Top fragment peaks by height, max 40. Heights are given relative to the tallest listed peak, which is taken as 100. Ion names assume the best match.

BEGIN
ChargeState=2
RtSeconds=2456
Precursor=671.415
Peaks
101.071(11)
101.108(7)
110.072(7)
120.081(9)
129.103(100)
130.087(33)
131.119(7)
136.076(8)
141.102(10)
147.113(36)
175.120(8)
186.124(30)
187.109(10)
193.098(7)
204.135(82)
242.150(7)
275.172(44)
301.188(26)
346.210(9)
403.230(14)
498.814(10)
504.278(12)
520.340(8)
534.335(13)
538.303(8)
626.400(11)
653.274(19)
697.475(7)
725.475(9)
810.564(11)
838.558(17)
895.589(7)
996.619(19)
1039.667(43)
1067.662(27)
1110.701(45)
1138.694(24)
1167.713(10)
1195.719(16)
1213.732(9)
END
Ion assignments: 147.113 y1; 204.135 y2; 275.172 y3; 346.210 y4; 403.230 y5; 504.278 y6; 626.400 b5; 725.475 b6; 838.558 b7; 996.619 b9; 498.814 b9^2; 1067.662 b10; 534.335 b10^2; 1138.694 b11; 1195.719 b12; 129.103 y1-H2O; 130.087 y1-NH3; 186.124 y2-H2O; 187.109 y2-NH3; 697.475 a6; 1039.667 a10; 1110.701 a11; 101.108 imm. K
Peptide candidates:
1. IKLRDVLTGAAGK [0.98]
Calculated monoisotopic mass: 1340.8140 Da; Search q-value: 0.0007

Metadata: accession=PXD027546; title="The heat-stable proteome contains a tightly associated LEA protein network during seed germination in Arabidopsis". Source species: Arabidopsis thaliana. The study follows Arabidopsis seed germination over 72 hours, from dry seed through 24, 36, 48, 60 and 72 hours after imbibition. It focuses on the heat-stable proteome, including late embryogenesis abundant proteins, alongside primary metabolites. Three biological replicates per time point were used for proteomics. The sample: strain: Col-0; genotype: wild type; extract: heat-stable protein fraction. Enzyme: trypsin. MS2 spectra: HCD, acquired on Q Exactive HF.